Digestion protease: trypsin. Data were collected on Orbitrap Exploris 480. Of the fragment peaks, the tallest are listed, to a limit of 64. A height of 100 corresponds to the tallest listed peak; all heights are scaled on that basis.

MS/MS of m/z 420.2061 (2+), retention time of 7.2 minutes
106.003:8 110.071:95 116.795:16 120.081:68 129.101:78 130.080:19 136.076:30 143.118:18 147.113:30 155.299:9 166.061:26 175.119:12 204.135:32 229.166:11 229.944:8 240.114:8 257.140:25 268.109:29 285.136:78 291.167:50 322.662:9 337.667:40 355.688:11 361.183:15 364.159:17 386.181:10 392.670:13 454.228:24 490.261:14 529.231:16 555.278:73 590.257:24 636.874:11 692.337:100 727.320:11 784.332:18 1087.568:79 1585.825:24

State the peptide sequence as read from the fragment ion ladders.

Precursor (2+) at m/z 420.2061: neutral mass 838.398 Da.

For the y series, read from the C-terminus and start from water plus a proton (19.018):
y1 147.113: +128.095 = K
y2 204.135: +57.022 = G
y3 291.167: +87.032 = S
y4 454.228: +163.061 = Y
y5 555.278: +101.050 = T
y6 692.337: +137.059 = H
Gap between the last y ion and the whole peptide (MH+): 147.07 = F

Reading from the N-terminal end, the b series starts at a proton (1.007):
b2 285.136: +284.129 = a gap that may be F + H (this step gives no order)
b3 386.181: +101.045 = T

This spectrum was matched to FHTYSGK, which has a computed mass of 838.397 Da.

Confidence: near certain
Identified fragments: imm H at 110.071, imm F at 120.081, y1-H2O+ at 129.101, imm Y at 136.076, y1+ at 147.113, y2+ at 204.135, a2+ at 257.140, b2+ at 285.136, y3+ at 291.167, y6-H2O++ at 337.667, b3+ at 386.181, y4+ at 454.228, y5+ at 555.278, y6+ at 692.337